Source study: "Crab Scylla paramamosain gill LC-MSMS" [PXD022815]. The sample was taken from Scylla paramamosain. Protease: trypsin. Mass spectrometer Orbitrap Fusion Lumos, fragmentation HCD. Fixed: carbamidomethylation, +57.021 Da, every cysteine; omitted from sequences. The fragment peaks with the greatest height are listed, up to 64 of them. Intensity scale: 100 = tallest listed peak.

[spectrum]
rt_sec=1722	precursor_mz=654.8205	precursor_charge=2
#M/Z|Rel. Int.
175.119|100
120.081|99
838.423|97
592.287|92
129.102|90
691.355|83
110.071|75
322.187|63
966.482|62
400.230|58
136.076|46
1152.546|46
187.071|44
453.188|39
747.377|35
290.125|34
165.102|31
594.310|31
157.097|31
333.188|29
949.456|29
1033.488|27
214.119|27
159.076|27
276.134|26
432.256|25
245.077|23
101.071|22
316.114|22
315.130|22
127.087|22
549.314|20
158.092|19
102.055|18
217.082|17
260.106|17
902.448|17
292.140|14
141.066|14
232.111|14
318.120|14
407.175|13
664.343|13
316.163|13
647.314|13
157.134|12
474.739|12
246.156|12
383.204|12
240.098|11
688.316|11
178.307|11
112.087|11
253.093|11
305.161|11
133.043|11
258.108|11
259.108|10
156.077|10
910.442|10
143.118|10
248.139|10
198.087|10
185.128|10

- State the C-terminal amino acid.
  Arginine (R).

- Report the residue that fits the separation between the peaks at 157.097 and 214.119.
  With a residue mass of 57.021, glycine (G) matches the gap of 57.022.

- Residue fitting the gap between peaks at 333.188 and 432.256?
  The observed gap, 99.068, agrees with the residue mass of valine (V), 99.068.

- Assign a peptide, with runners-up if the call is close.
  - GVGEQFVCVSAR (99%)

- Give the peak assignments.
  m/z 175.119: y1
m/z 120.081: immonium F
m/z 838.423: y7
m/z 592.287: y5
m/z 129.102: a2
m/z 691.355: y6
m/z 966.482: y8
m/z 1152.546: y10
m/z 187.071: internal GE
m/z 157.097: b2
m/z 333.188: y3
m/z 949.456: y8-NH3
m/z 214.119: b3
m/z 159.076: internal SA
m/z 276.134: internal QF
m/z 432.256: y4
m/z 101.071: immonium Q
m/z 315.130: internal GEQ
m/z 158.092: y1-NH3
m/z 102.055: immonium E
m/z 260.106: internal VC
m/z 141.066: internal SA-H2O
m/z 232.111: internal VC-CO
m/z 407.175: internal FVC
m/z 316.163: y3-NH3
m/z 474.739: y8-H2O++
m/z 246.156: y2
m/z 240.098: internal EQ-H2O
m/z 112.087: immonium R-NH3
m/z 133.043: immonium C(cam)
m/z 258.108: internal EQ
m/z 248.139: internal QF-CO

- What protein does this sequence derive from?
  Transferrin-like domain-containing protein (O3P69_000894, A0AAW0UVA1), residues 766 to 777.

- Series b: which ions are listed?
  b2 and b3.

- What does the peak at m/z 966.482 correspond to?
  Assignment for m/z 966.482: y8, i.e. the last 8 residues (QFVCVSAR), charge 1+.

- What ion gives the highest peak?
  It is y1 at m/z 175.119: the last residue (R), charge 1+.